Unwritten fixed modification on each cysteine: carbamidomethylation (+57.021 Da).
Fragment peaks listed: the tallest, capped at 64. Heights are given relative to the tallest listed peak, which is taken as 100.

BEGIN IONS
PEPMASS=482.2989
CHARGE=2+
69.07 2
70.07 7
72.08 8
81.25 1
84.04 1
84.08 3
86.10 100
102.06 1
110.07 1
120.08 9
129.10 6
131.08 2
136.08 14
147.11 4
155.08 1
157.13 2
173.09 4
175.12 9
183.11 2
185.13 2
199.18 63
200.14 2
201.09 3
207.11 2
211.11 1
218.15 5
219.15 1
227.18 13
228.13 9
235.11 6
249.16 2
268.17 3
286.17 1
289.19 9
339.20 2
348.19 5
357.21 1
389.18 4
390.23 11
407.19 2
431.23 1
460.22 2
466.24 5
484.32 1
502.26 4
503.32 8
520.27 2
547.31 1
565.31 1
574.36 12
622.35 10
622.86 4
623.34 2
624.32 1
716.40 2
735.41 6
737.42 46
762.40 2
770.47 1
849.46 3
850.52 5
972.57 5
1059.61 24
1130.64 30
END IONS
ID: IIYALTAAK (0.99)
Modified residues: none | Bonds covered: 7 of 8 | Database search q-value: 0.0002 | Source protein: AMP-dependent synthetase/ligase domain-containing protein (SMACR_03238, A0A8S8ZUA7) | Neutral mass: 962.583 Da | Residues whose order the peaks leave open: none
Peaks accounted for: 84.08 is immonium K-NH3 | 86.10 is immonium L/I | 129.10 is y1-H2O+ | 136.08 is immonium Y | 147.11 is y1+ | 155.08 is int TA-H2O | 157.13 is int AL-CO | 173.09 is int TA | 185.13 is int AL | 199.18 is a2+ | 200.14 is y2-H2O+ | 207.11 is int YA-CO | 218.15 is y2+ | 227.18 is b2+ | 235.11 is int YA | 268.17 is int ALT-H2O | 286.17 is int ALT | 289.19 is y3+ | 348.19 is int IYA | 357.21 is int ALTA | 390.23 is b3+ | 503.32 is y5+ | 574.36 is b5+ | 737.42 is y7+

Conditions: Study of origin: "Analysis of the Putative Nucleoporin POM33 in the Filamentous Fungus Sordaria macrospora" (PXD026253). Organism: Sordaria macrospora. Conditions of this sample: material: mycelium; medium: biomalt maize medium (BMM), liquid; time: 3 days growth; extract: anti-TagRFP-T pulldown, in-gel tryptic digest. Proteins were cut into peptides with trypsin. Measured on Q Exactive HF. Where isotope peaks gave a fragment's charge, it was converted to its singly charged m/z.